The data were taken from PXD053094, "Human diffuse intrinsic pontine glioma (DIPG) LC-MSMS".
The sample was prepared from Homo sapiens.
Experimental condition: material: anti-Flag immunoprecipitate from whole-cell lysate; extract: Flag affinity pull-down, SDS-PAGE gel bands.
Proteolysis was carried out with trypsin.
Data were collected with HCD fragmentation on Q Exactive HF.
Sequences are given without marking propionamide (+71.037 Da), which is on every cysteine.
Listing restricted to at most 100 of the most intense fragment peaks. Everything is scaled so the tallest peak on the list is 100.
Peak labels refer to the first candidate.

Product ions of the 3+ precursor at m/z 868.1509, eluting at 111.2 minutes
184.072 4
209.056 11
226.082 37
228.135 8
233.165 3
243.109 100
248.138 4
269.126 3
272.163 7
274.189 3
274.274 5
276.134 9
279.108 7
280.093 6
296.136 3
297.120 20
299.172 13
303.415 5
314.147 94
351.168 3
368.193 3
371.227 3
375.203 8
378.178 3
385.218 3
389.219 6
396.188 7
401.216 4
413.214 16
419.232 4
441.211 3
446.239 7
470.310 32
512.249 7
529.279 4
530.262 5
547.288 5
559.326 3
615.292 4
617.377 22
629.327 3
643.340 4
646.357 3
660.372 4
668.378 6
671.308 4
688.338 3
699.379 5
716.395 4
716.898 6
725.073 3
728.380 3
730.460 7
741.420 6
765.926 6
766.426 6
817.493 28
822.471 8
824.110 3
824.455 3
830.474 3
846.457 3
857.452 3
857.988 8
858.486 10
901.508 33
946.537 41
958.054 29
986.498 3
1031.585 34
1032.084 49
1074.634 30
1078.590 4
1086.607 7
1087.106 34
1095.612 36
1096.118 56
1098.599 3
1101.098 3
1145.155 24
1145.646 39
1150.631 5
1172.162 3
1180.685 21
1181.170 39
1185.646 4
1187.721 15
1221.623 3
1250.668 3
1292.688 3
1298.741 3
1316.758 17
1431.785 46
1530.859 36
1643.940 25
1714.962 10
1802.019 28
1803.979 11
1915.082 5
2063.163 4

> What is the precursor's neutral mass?
It comes to 2601.431 Da, via (m/z − 1.00728) × 3.

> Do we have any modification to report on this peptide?
No reportable modification.

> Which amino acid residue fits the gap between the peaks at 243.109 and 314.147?
Peak-to-peak difference 71.038; matches alanine (A), residue mass 71.037.

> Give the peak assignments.
226.082 b2-NH3, 228.135 int(VQ), 243.109 b2, 248.138 int(QF-CO), 272.163 int(ISA), 274.189 y2, 276.134 int(QF), 296.136 b3-H2O, 297.120 b3-NH3, 299.172 int(QAV), 314.147 b3, 371.227 int(ELK), 375.203 int(VQF), 385.218 a4, 389.219 int(QFI), 396.188 b4-NH3, 413.214 b4, 419.232 int(FISA), 446.239 int(AVQF), 470.310 y4, 617.377 y5, 671.308 b6-NH3, 688.338 b6, 716.395 y12++, 716.898 y12++ iso1, 730.460 y6, 765.926 y13++, 766.426 y13++ iso1, 817.493 y7, 822.471 y14++, 857.988 y15++, 858.486 y15++ iso1, 901.508 y16++, 946.537 y8, 958.054 y17++, 1031.585 y18++, 1032.084 y18++ iso1, 1074.634 y9, 1086.607 y19-H2O++, 1087.106 y19-NH3++, 1095.612 y19++, 1096.118 y19++ iso1, 1145.155 y20++, 1172.162 y21-NH3++, 1187.721 y10, 1298.741 y11-H2O, 1316.758 y11, 1431.785 y12, 1530.859 y13, 1643.940 y14, 1714.962 y15, 1802.019 y16, 1915.082 y17

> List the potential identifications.
NQAVQFISALVDELKESIFPVVR
Conf.: firm, 99%
Other candidates: -

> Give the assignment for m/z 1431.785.
m/z 1431.785 is due to y12, that is, the last 12 residues (DELKESIFPVVR), charge 1+.